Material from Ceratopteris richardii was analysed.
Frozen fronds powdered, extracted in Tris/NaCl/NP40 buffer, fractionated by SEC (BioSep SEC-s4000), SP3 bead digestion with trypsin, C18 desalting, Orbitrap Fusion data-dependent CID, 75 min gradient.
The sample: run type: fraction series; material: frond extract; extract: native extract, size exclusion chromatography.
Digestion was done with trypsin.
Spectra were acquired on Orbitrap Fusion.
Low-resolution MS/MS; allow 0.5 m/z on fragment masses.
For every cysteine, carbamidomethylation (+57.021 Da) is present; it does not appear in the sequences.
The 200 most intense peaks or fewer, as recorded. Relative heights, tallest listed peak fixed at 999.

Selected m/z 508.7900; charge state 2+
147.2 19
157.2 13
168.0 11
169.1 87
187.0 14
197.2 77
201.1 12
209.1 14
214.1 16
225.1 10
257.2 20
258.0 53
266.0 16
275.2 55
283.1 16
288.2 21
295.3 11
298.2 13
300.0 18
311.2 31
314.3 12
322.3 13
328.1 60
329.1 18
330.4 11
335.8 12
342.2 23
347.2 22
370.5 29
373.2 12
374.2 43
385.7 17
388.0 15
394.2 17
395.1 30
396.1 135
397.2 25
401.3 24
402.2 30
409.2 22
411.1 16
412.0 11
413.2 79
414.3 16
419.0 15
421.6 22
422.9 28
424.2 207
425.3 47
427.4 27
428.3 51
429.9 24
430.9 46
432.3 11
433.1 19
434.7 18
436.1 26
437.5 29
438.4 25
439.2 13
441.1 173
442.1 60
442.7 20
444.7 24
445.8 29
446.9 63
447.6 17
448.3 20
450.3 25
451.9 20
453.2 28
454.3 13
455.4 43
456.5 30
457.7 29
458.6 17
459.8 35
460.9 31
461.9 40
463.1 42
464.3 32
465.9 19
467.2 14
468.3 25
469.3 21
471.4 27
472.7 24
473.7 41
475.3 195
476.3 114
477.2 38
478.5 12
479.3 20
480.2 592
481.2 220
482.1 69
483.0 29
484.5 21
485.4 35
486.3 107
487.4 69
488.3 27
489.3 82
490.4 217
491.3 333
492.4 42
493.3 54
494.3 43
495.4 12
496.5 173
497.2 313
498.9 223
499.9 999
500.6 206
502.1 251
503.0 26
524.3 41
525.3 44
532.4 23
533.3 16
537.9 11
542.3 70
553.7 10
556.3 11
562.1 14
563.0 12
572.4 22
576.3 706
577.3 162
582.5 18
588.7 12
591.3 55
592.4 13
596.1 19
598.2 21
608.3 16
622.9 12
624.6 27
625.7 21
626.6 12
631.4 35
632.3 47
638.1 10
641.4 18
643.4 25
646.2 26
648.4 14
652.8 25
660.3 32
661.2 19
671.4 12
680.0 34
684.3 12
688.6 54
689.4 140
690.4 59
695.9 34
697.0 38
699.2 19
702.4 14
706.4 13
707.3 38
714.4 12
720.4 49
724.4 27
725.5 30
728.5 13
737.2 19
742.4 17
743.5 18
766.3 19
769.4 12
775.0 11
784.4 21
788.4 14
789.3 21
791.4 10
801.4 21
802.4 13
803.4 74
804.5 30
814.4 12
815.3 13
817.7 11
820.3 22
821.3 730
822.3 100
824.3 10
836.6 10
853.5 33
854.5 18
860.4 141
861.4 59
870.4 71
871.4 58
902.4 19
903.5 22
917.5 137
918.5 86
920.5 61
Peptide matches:
1. VGGNITTVQK (99%)
Mods: none | Precursor mass error: -0.7 ppm | Share of listed intensity explained: 32% | Cleavages seen: 9 of 9 | From protein: Protoporphyrinogen oxidase (KP509_34G041000, A0A8T2QL57) | Position in protein: 135-144 | Measured neutral mass: 1015.565 Da
Marked peaks:
ion	m/z
y2	275.2
b4-NH3	311.2
b4	328.1
y3	374.2
b5-NH3	424.2
b5-NH3 M+1	425.3
b5	441.1
b5 M+1	442.1
y4	475.3
parent-H2O 2+	499.9
b6-H2O	524.3
b6	542.3
y5	576.3
y5 M+1	577.3
y6	689.4
y6 M+1	690.4
b8-H2O	724.4
y7	803.4
y7 M+1	804.5
y8	860.4
y8 M+1	861.4
b9	870.4
y9	917.5
y9 M+1	918.5